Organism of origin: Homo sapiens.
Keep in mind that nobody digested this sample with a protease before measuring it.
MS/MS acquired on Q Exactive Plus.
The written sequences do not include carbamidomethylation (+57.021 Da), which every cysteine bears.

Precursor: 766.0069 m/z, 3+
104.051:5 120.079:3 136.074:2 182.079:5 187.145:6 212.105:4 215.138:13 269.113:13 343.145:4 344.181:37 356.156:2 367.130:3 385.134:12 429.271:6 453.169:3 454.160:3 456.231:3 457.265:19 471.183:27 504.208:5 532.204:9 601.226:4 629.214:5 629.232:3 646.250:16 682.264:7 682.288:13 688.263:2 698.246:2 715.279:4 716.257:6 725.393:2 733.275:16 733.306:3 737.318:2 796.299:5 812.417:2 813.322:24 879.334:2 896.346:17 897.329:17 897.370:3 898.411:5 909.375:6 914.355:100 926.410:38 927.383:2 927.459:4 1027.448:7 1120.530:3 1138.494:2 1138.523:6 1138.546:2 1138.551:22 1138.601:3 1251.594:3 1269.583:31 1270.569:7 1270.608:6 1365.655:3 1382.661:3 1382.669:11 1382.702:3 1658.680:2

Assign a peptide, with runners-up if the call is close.
TLEIPGNSDPNMIPDGDFNSY, very strong

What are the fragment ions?
182.079 y1, 269.113 y2, 914.355 y8, 1027.448 y9, 215.138 b2, 344.181 b3, 457.265 b4, 725.393 b7, 812.417 b8, 927.459 b9, 1138.546 b11, 1269.583 b12, 1382.661 b13, 896.346 y8-H2O, 897.329 y8-NH3, 1120.530 b11-H2O, 1365.655 b13-NH3, 187.145 a2, 429.271 a4, 212.105 internal PN, 343.145 internal PNM, 356.156 internal PGNS, 385.134 internal PDGD, 456.231 internal PNMI, 471.183 internal PGNSD, 532.204 internal PDGDF, 646.250 internal PDGDFN, 104.051 imm. M, 120.079 imm. F, 136.074 imm. Y

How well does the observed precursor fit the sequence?
theoretical_mz=766.0073; error=-0.6 ppm.

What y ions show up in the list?
y1, y2, y8 and y9.

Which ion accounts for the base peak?
That peak, m/z 914.355, is y8: the last 8 residues (PDGDFNSY), charge 1+.

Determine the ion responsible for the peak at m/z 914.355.
m/z 914.355 is identified as y8, representing the last 8 residues (PDGDFNSY), charge 1+.